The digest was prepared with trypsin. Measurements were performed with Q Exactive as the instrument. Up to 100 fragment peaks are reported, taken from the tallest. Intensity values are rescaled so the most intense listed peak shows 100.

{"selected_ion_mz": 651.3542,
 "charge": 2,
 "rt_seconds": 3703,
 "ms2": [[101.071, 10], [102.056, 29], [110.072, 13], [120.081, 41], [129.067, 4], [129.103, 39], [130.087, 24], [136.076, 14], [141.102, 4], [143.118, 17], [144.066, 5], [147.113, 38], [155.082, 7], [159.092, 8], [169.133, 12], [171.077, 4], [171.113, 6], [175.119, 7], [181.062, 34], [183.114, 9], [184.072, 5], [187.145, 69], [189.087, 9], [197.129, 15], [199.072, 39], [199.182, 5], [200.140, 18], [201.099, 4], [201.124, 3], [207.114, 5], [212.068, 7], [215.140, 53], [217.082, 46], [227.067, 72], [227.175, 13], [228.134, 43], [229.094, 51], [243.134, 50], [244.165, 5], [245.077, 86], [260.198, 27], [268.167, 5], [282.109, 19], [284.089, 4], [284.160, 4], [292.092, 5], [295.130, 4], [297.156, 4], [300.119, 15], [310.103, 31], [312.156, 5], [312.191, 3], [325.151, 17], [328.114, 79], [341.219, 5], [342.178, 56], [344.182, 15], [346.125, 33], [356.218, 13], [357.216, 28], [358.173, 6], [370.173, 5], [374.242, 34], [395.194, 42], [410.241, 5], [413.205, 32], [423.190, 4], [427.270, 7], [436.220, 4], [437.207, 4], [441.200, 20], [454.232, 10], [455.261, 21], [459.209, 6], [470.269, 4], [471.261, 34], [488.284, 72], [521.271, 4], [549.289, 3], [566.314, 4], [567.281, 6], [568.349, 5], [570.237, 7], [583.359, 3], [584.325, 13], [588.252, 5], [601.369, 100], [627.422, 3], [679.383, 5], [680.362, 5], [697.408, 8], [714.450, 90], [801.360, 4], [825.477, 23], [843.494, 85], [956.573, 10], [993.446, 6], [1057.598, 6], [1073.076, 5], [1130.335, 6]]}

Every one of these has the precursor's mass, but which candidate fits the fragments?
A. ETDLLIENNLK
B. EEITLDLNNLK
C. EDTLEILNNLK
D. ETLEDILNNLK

C, i.e. EDTLEILNNLK.

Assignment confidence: high
Peak annotations:
147.113 y(1)
260.198 y(2)
374.242 y(3)
488.284 y(4)
601.369 y(5)
714.450 y(6)
843.494 y(7)
956.573 y(8)
245.077 b(2)
346.125 b(3)
459.209 b(4)
588.252 b(5)
129.103 y(1)-H2O
130.087 y(1)-NH3
357.216 y(3)-NH3
471.261 y(4)-NH3
825.477 y(7)-H2O
227.067 b(2)-H2O
328.114 b(3)-H2O
441.200 b(4)-H2O
570.237 b(5)-H2O
102.056 a(1)
217.082 a(2)
187.145 internal-TL-CO
197.129 internal-TL-H2O
199.182 internal-IL-CO
200.140 internal-LN-CO
201.099 internal-NN-CO
215.140 internal-TL
227.175 internal-IL
228.134 internal-LN
229.094 internal-NN
243.134 internal-LE
341.219 internal-ILN
342.178 internal-LNN
344.182 internal-TLE
356.218 internal-LEI
455.261 internal-ILNN